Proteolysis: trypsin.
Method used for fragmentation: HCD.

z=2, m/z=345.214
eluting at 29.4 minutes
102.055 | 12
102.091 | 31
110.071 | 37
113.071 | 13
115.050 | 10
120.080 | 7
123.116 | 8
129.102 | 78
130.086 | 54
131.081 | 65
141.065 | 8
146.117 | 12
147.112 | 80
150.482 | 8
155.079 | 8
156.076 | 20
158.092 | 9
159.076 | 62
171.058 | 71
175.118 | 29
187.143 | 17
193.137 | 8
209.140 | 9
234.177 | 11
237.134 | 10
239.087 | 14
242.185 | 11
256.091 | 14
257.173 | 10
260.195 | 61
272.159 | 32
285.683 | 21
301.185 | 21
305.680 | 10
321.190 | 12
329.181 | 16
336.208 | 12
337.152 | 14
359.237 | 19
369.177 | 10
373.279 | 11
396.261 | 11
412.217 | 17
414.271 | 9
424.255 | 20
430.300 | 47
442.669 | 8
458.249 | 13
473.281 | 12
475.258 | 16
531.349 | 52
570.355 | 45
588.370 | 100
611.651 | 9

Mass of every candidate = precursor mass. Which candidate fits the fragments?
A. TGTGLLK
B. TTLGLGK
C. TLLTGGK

A: TGTGLLK.

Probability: 0.99
Assigned peaks: 147.112 [y1], 260.195 [y2], 373.279 [y3], 430.300 [y4], 531.349 [y5], 588.370 [y6], 159.076 [b2], 129.102 [y1-H2O], 130.086 [y1-NH3], 242.185 [y2-H2O], 257.173 [y5-H2O++], 570.355 [y6-H2O], 285.683 [y6-H2O++], 141.065 [b2-H2O], 412.217 [b5-H2O], 131.081 [a2], 336.208 [precursor-H2O++], 272.159 [internal TGL], 329.181 [internal GTGL]